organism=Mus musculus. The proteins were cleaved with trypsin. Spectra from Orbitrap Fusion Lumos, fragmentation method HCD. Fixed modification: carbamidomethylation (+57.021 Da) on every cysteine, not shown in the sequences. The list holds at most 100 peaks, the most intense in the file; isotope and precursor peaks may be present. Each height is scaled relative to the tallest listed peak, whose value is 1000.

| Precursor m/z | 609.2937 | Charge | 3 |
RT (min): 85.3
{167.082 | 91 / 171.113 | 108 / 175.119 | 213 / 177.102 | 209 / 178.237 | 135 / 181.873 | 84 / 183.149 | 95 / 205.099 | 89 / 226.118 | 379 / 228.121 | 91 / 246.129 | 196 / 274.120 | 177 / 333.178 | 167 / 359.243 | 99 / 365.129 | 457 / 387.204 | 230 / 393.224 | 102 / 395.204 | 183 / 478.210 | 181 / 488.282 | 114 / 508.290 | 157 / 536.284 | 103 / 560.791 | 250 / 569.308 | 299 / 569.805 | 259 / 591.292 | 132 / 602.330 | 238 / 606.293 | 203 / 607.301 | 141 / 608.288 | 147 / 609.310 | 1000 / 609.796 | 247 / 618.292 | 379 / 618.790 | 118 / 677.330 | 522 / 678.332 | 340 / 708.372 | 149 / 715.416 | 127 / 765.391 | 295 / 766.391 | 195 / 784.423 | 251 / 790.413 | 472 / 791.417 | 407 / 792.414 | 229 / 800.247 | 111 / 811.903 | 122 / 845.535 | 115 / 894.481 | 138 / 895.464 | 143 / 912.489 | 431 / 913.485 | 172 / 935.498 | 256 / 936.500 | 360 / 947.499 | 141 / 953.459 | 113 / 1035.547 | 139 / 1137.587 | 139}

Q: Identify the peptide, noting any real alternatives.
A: GFCLIPQQS(ph)INEAIR
ID confidence: 99%

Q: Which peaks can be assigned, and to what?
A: 175.119 y1 | 177.102 a2 | 205.099 b2 | 359.243 y3 | 365.129 b3 | 387.204 internal CLI | 478.210 b4 | 488.282 y4 | 569.308 y10-H3PO4^2 | 569.805 y10-H3PO4^2 13C | 591.292 b5 | 602.330 y5 | 618.292 y10^2 | 618.790 y10^2 13C | 715.416 y6 | 784.423 y7-H3PO4 | 912.489 y8-H3PO4 | 913.485 y8-H3PO4 13C | 1137.587 y10-H3PO4

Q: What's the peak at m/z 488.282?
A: The signal at m/z 488.282 corresponds to y4, namely the last 4 residues (EAIR), charge 1+.

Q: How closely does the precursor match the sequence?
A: The theoretical m/z is 609.2937, which gives an error of -0.1 ppm.